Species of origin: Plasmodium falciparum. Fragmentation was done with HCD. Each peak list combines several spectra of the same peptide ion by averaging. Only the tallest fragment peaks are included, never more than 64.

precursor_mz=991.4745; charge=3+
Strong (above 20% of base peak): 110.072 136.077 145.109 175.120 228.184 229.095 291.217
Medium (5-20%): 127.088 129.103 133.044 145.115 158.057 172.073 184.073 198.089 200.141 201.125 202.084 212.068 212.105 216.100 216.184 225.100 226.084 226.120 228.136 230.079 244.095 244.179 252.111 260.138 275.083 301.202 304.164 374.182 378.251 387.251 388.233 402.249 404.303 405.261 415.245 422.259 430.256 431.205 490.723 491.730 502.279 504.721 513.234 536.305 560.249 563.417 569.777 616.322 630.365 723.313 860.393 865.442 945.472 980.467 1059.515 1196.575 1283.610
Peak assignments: y1 (291.22) | y2 (422.26) | y3 (536.31) | y6 (865.44) | y7 (980.47) | b1 (244.18) | b2 (301.20) | b3 (415.25) | b4 (502.28) | b5 (616.32) | b7 (860.39) | y5-NH3 2+ (374.18) | a1 (216.18) | a3 (387.25) | tag ion (145.11)
Candidate sequences: {"(itraq4)-VGNSNEDFPEK(itraq4)EMNIDTNNNMK(itraq4)": "secure, 99%"}
Modifications: an iTRAQ 4-plex tag on the N-terminus, an iTRAQ 4-plex tag on K11 and an iTRAQ 4-plex tag on K22
Molecular formula: C115[13C]9H198N33[15N]3O44S2
Bond coverage: 11 of 21
Stretches of unproven order: E6-D7, F8-I15, T17-N19